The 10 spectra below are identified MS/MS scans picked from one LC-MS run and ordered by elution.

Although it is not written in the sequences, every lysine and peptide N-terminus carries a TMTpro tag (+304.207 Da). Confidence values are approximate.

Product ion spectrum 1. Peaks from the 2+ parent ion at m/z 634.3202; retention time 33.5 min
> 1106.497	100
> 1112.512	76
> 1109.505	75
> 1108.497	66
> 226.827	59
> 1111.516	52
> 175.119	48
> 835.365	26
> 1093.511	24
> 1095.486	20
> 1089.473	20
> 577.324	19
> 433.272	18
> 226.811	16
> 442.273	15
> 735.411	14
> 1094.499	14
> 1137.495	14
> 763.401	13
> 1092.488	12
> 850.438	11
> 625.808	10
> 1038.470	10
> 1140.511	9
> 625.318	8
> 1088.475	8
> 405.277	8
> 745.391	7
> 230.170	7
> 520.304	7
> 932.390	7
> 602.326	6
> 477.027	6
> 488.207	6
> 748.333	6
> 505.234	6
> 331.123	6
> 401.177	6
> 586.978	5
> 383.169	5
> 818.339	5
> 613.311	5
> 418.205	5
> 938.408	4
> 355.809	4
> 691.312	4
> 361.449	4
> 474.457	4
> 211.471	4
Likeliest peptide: QSGWSQDR, secure, 99%
Modified residues: only the fixed ones
Calculated monoisotopic mass: 1266.6278 Da
Error: -1.5 ppm
Bond coverage: 6 of 7
Protein: UgpQ protein (ugpQ, Q6MJG0)
Peak labels:
- 175.119: y1
- 835.365: y7
- 1093.511: b7
- 577.324: b3
- 433.272: b1
- 735.411: a4
- 763.401: b4
- 850.438: b5
- 625.808: prec-NH3^2
- 625.318: prec-H2O^2
- 405.277: a1
- 745.391: b4-H2O
- 520.304: b2
- 488.207: y4-NH3
- 748.333: y6
- 505.234: y4
- 331.123: internal SQD
- 401.177: y3-NH3
- 818.339: y7-NH3
- 418.205: y3
- 691.312: y5

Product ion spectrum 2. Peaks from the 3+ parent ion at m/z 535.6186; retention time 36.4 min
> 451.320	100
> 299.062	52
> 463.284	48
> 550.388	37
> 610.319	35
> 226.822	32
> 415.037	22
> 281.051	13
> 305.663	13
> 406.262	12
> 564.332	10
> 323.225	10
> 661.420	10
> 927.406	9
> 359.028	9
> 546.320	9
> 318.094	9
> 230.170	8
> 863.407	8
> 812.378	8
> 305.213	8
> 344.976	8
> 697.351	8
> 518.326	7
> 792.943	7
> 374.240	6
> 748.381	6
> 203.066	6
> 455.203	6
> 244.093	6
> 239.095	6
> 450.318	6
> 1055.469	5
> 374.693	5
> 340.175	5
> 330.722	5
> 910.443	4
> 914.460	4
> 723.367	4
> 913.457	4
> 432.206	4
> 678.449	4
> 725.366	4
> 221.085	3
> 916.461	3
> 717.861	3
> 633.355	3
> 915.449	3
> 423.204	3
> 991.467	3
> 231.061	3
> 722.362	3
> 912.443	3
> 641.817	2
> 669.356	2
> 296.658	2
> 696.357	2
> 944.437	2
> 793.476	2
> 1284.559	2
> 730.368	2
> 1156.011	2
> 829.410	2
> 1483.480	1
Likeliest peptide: TGM[Oxidation]SDDQVK, secure, 99%
Modified residues: oxidation on M3
Calculated monoisotopic mass: 1603.8373 Da
Error: -2.1 ppm
Bond coverage: 8 of 8
Protein: Uncharacterized protein (Bd0952, Q6MPA7)
Peak labels:
- 451.320: y1
- 463.284: b2
- 550.388: y2
- 610.319: b3
- 406.262: b1
- 661.420: y3-NH3
- 927.406: b6
- 546.320: b3-CH4SO
- 318.094: internal SDD
- 863.407: b6-CH4SO
- 812.378: b5
- 305.213: tag ion
- 697.351: b4
- 748.381: b5-CH4SO
- 203.066: internal SD
- 244.093: internal DQ
- 1055.469: b7
- 678.449: y3
- 633.355: b4-CH4SO
- 991.467: b7-CH4SO
- 231.061: internal DD
- 669.356: a4
- 793.476: y4

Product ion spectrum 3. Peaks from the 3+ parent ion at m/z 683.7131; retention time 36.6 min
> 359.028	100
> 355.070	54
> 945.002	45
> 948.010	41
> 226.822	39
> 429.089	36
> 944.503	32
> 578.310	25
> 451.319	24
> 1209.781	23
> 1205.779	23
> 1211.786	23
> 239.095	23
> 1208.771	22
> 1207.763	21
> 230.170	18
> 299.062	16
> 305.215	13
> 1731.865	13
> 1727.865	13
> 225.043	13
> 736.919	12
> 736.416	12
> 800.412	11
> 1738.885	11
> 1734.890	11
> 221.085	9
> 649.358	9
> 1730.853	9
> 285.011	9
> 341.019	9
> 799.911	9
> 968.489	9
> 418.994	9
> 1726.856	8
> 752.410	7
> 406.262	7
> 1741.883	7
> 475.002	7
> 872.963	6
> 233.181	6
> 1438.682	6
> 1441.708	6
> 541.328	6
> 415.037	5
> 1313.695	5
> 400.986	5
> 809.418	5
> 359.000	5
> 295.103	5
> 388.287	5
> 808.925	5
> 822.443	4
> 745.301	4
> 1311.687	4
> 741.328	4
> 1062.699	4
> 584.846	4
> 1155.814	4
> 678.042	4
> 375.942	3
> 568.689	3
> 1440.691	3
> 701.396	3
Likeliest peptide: TGDAKSEGEDK, probable, 90%
Modified residues: only the fixed ones
Calculated monoisotopic mass: 2048.1207 Da
Error: -1.6 ppm
Bond coverage: 6 of 10
Protein: Uncharacterized protein (Bd2058, Q6MLF3)
Peak labels:
- 578.310: b3
- 451.319: y1
- 305.215: tag ion
- 736.919: y8^2 iso1
- 736.416: y8^2
- 800.412: b10^2 iso1
- 799.911: b10^2
- 968.489: y6
- 752.410: y4
- 406.262: b1
- 541.328: b5^2
- 822.443: y10^2
- 584.846: b6^2
- 678.042: prec-NH3^3

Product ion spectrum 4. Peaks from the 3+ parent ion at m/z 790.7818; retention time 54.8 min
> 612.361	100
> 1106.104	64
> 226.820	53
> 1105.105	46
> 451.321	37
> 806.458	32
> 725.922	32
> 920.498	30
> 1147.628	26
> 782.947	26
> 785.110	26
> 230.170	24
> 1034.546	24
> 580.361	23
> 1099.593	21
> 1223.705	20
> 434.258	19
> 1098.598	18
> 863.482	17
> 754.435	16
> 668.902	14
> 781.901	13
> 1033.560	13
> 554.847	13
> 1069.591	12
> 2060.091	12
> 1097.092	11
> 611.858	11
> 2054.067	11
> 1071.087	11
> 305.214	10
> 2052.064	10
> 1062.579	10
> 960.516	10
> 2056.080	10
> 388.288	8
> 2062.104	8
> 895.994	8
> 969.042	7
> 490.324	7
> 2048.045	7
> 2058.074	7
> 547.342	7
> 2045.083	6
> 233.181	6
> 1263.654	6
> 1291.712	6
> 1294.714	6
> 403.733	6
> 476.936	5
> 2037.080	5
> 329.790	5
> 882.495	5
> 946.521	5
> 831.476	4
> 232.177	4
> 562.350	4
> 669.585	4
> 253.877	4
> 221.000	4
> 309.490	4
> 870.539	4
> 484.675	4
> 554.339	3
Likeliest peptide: ELKEDINGGPEEK, secure, 99%
Modified residues: only the fixed ones
Calculated monoisotopic mass: 2369.3260 Da
Error: -1.0 ppm
Bond coverage: 12 of 12
Protein: DNA-binding protein HU (Bd0711, Q6MPX7)
Peak labels:
- 612.361: b5^2
- 451.321: y1
- 806.458: y4
- 725.922: b7^2
- 920.498: y6
- 1147.628: y8
- 782.947: b9^2
- 785.110: prec-NH3^3
- 1034.546: y7
- 580.361: y2
- 1223.705: b5
- 434.258: b1
- 863.482: y5
- 754.435: b8^2
- 668.902: b6^2
- 554.847: b4^2
- 305.214: tag ion
- 960.516: b12^2
- 895.994: b11^2
- 969.042: y12^2
- 490.324: b3^2
- 547.342: b2
- 403.733: y4^2
- 831.476: b10^2
- 562.350: y2-H2O

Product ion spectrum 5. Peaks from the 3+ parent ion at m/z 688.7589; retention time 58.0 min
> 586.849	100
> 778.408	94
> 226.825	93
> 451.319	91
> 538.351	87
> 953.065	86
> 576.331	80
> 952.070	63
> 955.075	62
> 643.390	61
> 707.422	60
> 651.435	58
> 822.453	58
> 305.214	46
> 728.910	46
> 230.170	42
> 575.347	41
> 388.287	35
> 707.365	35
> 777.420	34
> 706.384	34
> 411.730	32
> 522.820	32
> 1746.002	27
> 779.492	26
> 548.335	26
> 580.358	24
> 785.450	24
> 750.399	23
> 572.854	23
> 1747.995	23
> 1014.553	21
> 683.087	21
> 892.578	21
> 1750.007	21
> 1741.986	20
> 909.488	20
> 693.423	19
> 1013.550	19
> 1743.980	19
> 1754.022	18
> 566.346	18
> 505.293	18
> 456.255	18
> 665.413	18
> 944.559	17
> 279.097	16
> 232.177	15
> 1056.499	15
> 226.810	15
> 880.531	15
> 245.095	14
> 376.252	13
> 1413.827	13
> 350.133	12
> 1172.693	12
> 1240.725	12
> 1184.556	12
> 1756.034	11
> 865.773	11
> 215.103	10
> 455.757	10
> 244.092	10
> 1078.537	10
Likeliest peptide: SKGYQLQISK, secure, 99%
Modified residues: only the fixed ones
Calculated monoisotopic mass: 2063.2561 Da
Error: -0.6 ppm
Bond coverage: 7 of 9
Protein: FecR protein domain-containing protein (Bd2405, Q6MKI5)
Peak labels:
- 586.849: b5^2
- 451.319: y1
- 538.351: y2
- 643.390: b6^2
- 707.422: b7^2
- 651.435: y3
- 305.214: tag ion
- 522.820: b4^2
- 779.492: y4
- 683.087: prec-NH3^3
- 892.578: y5
- 1413.827: b7
- 1172.693: b5
- 1240.725: y8

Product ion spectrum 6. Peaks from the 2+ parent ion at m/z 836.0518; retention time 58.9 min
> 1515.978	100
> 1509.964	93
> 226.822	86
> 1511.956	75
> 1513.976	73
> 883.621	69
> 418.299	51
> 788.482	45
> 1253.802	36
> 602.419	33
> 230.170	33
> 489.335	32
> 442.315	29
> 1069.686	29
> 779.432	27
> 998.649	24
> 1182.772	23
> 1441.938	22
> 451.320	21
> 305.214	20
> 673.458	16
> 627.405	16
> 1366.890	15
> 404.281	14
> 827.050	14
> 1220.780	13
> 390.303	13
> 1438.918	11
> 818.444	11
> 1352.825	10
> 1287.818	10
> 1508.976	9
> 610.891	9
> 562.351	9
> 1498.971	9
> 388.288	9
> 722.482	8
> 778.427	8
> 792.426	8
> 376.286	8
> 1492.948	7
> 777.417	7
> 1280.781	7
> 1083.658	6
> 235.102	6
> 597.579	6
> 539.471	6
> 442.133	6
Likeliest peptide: LALADKK, secure, 99%
Modified residues: only the fixed ones
Calculated monoisotopic mass: 1670.0912 Da
Error: -1.3 ppm
Bond coverage: 6 of 6
Protein: oxoglutarate dehydrogenase (succinyl-transferring) (sucA, Q6MJP2)
Peak labels:
- 883.621: y2
- 418.299: b1
- 788.482: b5
- 1253.802: y6
- 602.419: b3
- 489.335: b2
- 1069.686: y4
- 998.649: y3
- 1182.772: y5
- 451.320: y1
- 305.214: tag ion
- 673.458: b4
- 627.405: y6^2
- 827.050: prec-H2O^2
- 1220.780: b6
- 390.303: a1
- 610.891: b6^2

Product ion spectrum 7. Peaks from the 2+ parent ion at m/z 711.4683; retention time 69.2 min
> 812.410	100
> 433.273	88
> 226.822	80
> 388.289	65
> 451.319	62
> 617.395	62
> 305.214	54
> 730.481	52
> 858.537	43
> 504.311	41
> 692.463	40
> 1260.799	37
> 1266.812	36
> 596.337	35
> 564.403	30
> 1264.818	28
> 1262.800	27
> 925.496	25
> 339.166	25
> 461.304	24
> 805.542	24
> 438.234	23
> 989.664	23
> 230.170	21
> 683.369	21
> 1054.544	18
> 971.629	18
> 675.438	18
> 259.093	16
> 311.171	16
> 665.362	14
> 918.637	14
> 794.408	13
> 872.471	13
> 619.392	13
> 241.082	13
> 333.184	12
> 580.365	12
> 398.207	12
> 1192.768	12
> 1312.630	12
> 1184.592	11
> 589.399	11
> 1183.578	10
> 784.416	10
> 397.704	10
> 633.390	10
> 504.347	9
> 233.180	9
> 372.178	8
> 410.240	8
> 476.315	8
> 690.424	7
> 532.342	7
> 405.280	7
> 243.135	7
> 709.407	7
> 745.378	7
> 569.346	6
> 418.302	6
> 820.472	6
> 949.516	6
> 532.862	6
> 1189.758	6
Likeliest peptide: QALIQLK, secure, 99%
Modified residues: only the fixed ones
Calculated monoisotopic mass: 1420.9263 Da
Error: -3.0 ppm
Bond coverage: 6 of 6
Protein: DUF4013 domain-containing protein (Bd0226, Q6MR72)
Peak labels:
- 433.273: b1
- 451.319: y1
- 617.395: b3
- 305.214: tag ion
- 730.481: b4
- 858.537: b5
- 504.311: b2
- 692.463: y3
- 564.403: y2
- 805.542: y4
- 989.664: y6
- 971.629: b6
- 675.438: y3-NH3
- 918.637: y5
- 589.399: a3
- 476.315: a2
- 405.280: a1

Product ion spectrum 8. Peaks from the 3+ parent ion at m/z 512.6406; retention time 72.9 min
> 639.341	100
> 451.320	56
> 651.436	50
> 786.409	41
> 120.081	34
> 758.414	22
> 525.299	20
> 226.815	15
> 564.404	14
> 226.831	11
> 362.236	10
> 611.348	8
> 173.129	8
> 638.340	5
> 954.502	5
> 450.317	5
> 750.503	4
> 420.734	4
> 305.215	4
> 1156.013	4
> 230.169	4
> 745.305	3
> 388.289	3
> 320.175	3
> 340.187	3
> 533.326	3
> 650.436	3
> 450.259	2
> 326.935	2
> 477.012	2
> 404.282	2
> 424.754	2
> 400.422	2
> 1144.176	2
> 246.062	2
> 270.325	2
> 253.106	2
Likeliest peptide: GYNFVSLK, secure, 99%
Modified residues: only the fixed ones
Calculated monoisotopic mass: 1534.9005 Da
Error: -0.3 ppm
Bond coverage: 7 of 7
Protein: Calcineurin-like phosphoesterase domain-containing protein (Bd0054, Q6MRM2)
Peak labels:
- 639.341: b3
- 451.320: y1
- 651.436: y3
- 786.409: b4
- 120.081: imm. F
- 758.414: a4
- 525.299: b2
- 564.404: y2
- 362.236: b1
- 611.348: a3
- 954.502: b6-H2O
- 750.503: y4
- 305.215: tag ion

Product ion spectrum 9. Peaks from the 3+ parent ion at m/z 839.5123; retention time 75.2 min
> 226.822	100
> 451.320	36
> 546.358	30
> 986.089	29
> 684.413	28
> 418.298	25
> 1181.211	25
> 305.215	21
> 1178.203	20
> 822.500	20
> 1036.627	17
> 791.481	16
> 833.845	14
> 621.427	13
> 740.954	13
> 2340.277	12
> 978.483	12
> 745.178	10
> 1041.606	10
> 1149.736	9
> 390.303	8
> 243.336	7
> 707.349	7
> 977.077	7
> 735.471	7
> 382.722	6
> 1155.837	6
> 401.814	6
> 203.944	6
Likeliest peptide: LQPYKEITLSNGLK, secure, 99%
Modified residues: only the fixed ones
Calculated monoisotopic mass: 2515.5195 Da
Error: -1.8 ppm
Bond coverage: 10 of 13
Protein: Peptidase, M16 family (Bd1078, Q6MNZ4)
Peak labels:
- 451.320: y1
- 546.358: b2
- 986.089: y12^2
- 684.413: b6^2
- 418.298: b1
- 305.215: tag ion
- 822.500: y5
- 1036.627: y7
- 791.481: b8^2
- 833.845: prec-NH3^3
- 621.427: y3
- 740.954: b7^2
- 1041.606: y13-NH3^2
- 1149.736: y8
- 390.303: a1
- 977.077: b12^2
- 735.471: y4

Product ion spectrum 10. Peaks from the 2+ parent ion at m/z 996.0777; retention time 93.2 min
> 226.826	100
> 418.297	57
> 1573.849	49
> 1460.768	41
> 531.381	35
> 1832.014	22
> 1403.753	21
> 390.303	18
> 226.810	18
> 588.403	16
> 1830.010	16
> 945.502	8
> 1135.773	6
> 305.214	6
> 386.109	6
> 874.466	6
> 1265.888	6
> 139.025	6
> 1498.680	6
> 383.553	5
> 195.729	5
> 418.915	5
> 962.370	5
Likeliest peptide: ILGPFTLAEVTEQLR, probable, 90%
Modified residues: only the fixed ones
Calculated monoisotopic mass: 1990.1424 Da
Error: -0.8 ppm
Bond coverage: 5 of 14
Protein: Uncharacterized protein (Bd3119, Q6MIN4)
Peak labels:
- 418.297: b1
- 1573.849: y14
- 1460.768: y13
- 531.381: b2
- 1403.753: y12
- 390.303: a1
- 588.403: b3
- 945.502: y8
- 305.214: tag ion
- 874.466: y7

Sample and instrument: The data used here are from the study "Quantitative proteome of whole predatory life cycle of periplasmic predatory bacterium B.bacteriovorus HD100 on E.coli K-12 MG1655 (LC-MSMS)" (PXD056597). The sample originates from Bdellovibrio bacteriovorus HD100. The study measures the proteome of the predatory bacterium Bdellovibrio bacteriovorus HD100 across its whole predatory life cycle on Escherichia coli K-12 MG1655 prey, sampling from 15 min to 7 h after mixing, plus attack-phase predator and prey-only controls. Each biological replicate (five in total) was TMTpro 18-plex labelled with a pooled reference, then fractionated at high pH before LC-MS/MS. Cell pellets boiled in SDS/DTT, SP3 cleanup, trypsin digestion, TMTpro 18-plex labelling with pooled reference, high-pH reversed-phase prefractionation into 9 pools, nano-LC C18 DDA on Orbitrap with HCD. Experimental condition: strain: HD100 and K-12 MG1655; material: cell pellet; genotype: wild type; medium: Ca/HEPES buffer. For digestion, trypsin was used. Tandem mass spectra were obtained on Orbitrap Fusion Lumos.